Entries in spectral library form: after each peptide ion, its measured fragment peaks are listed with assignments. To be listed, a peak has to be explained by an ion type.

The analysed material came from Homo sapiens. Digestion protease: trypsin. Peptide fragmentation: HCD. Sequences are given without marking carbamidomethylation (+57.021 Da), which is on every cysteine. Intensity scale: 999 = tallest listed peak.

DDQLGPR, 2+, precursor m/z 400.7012
175.120 109 y_1
203.068 174 a_2
231.063 259 b_2
244.094 43 int. DQ
272.174 106 y_2
311.185 18 y_3-H2O
312.169 65 y_3-NH3
329.196 999 y_3
341.111 56 b_3-H2O
359.122 207 b_3
442.281 542 y_4
553.314 219 y_5-NH3
570.341 280 y_5
Posterior probability: 99%

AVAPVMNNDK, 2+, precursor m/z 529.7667
129.103 80 y_1-H2O
141.102 83 int. AP-CO
143.118 618 a_2
147.113 22 y_1
169.097 86 int. AP
169.134 240 int. PV-CO
171.113 773 b_2
197.129 206 int. PV
242.150 186 b_3
262.141 27 y_2
268.166 40 int. VAP
376.183 81 y_3
409.198 938 y_7^2+
444.718 128 y_8^2+
473.204 67 y_4-NH3
490.227 207 y_4
604.239 73 y_5-NH3
621.267 847 y_5
671.286 121 int. PVMNND
720.336 562 y_6
800.367 145 y_7-NH3
817.388 999 y_7
888.426 430 y_8
Posterior probability: 99%